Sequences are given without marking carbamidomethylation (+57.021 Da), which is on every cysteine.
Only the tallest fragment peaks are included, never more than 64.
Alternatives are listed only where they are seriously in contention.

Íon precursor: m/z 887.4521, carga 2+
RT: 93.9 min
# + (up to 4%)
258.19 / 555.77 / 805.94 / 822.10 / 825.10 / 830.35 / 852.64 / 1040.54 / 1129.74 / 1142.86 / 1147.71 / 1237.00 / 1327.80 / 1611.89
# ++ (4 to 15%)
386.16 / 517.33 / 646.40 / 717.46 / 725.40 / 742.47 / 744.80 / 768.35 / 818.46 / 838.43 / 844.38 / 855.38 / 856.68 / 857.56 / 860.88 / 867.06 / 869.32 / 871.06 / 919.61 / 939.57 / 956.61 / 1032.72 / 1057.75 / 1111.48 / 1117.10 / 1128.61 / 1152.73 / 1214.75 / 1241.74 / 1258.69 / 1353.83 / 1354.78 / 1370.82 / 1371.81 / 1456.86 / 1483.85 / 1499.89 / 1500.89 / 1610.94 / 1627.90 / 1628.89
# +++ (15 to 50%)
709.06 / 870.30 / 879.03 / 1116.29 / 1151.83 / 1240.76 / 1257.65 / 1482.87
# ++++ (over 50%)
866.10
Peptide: [+43.0058]-ANEIRDLTTAEIEQK
How sure: 0.90
PTMs: carbamylation on the N-terminus
Theoretical neutral mass: 1772.8905 Da
Mass error: -0.5 ppm
Matched intensity: 42%
Cleavages seen: 11 of 14
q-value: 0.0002
Source protein: Large ribosomal subunit protein uL29 (rpmC, P12873)
Observed mass: 1772.890 Da
Ion assignments: 517.33 -> y4; 646.40 -> y5; 717.46 -> y6; 818.46 -> y7; 919.61 -> y8; 1032.72 -> y9; 1147.71 -> y10; 709.06 -> y12++; 742.47 -> b6; 855.38 -> b7; 956.61 -> b8; 1057.75 -> b9; 1128.61 -> b10; 1257.65 -> b11; 1370.82 -> b12; 1499.89 -> b13; 1627.90 -> b14; 258.19 -> y2-NH3; 386.16 -> y3-H2O; 725.40 -> b6-NH3; 838.43 -> b7-NH3; 939.57 -> b8-NH3; 1040.54 -> b9-NH3; 1111.48 -> b10-NH3; 1240.76 -> b11-NH3; 1353.83 -> b12-NH3; 1482.87 -> b13-NH3; 1610.94 -> b14-NH3; 1241.74 -> b11-NH3 isotope; 1258.69 -> b11 isotope; 1354.78 -> b12-NH3 isotope; 1371.81 -> b12 isotope; 1483.85 -> b13-NH3 isotope; 1500.89 -> b13 isotope; 1611.89 -> b14-NH3 isotope; 1628.89 -> b14 isotope

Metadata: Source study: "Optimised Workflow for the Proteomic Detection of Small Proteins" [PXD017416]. This sample is of Bacillus subtilis subsp. subtilis str. 168 origin. Sample details: strain: 168 trp+; material: cells; extract: Lys-C digest; method: LTQ Orbitrap Elite, CID. Fragmentation = CID. The fragment scans are low resolution (about ±0.5 m/z).